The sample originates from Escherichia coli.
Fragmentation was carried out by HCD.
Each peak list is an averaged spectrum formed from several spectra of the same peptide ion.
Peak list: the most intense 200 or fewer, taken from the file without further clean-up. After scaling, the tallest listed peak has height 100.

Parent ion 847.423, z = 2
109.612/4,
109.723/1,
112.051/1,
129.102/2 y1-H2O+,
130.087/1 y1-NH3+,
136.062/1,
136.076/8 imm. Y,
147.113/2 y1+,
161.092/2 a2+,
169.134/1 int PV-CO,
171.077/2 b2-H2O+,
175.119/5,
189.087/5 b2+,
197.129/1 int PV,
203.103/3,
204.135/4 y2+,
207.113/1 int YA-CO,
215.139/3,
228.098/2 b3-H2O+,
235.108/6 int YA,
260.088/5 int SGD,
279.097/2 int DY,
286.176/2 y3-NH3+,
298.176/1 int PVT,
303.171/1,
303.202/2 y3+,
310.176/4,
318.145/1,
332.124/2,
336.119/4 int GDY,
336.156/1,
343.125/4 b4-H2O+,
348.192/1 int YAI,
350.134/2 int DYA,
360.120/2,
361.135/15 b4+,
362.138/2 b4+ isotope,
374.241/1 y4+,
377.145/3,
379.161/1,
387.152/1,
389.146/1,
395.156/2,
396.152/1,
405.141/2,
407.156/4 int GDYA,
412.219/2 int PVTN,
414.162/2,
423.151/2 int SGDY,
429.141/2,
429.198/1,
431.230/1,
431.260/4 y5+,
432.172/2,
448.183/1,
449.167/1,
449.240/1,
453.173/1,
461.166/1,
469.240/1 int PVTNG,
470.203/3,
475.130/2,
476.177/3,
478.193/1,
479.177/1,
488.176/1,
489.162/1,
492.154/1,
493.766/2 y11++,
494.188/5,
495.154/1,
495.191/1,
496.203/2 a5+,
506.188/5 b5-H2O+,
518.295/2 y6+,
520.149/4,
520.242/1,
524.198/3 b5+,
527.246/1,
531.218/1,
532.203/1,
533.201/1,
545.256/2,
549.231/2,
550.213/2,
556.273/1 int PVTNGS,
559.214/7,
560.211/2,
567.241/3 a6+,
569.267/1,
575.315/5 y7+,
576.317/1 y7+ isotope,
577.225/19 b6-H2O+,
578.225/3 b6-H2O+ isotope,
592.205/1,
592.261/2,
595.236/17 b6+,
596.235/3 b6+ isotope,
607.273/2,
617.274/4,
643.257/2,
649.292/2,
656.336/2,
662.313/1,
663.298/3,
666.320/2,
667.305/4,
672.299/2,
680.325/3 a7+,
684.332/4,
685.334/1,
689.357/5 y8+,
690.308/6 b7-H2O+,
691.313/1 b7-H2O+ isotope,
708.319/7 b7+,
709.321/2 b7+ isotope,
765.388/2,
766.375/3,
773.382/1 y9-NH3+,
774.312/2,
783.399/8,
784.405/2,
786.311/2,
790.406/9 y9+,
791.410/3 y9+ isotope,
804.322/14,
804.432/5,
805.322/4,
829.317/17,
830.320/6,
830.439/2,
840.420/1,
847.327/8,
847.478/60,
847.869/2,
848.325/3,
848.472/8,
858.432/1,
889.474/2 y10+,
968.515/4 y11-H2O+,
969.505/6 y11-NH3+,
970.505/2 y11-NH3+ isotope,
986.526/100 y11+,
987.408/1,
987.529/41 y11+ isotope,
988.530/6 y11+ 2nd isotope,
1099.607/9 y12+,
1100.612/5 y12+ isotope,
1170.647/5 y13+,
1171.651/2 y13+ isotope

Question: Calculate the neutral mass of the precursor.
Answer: First m/z − 1.00728, then × 2: 1692.831 Da.

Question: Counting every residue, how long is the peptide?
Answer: Number of residues: 18.

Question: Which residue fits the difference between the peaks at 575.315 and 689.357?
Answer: The distance between the peaks is 114.042, which fits the residue mass of asparagine (N), 114.043.

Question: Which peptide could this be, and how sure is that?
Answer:
1. TSGDYAIPVTNGSGAVGK [firm, 99%]

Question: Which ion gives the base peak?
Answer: m/z 986.526 represents y11+, namely the last 11 residues (PVTNGSGAVGK), charge 1+.